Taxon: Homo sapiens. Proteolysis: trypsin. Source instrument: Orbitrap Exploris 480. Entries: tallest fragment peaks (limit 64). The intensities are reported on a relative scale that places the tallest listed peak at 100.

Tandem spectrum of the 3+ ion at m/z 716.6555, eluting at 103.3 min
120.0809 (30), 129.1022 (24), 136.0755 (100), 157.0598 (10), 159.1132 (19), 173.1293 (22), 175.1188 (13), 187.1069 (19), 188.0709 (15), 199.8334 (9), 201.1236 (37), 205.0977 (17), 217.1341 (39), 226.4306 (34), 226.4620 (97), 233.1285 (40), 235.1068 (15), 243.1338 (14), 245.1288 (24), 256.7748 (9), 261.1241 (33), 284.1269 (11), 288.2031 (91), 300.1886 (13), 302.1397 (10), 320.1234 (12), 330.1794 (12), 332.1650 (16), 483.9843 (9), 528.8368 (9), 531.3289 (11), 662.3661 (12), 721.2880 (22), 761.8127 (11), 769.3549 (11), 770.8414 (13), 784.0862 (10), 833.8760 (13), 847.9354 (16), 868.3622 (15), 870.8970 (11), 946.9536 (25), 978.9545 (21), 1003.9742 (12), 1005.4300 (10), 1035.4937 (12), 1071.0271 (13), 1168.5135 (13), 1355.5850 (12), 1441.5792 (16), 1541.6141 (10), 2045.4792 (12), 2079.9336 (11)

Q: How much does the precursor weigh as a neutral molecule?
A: The expression (m/z − 1.00728) × 3 evaluates to 2146.945 Da.

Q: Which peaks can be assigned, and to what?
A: 205.10 (y1 +W), 320.12 (y2 +D), 721.29 (y5 +YHT), 868.36 (y6 +F), 1005.43 (y7 +H), 1441.58 (y11), 770.84 (y12^2 +V), 870.90 (y14^2 +SI), 261.12 (b2 +YP), 761.81 (y12-H2O^2), 233.13 (a2), 120.08 (F immonium), 136.08 (Y immonium)

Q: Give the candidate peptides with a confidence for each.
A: YPFSIVSYADHFYHTDW [99%]

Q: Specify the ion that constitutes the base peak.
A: The signal at m/z 136.0755 corresponds to Y immonium, namely the immonium ion of tyrosine.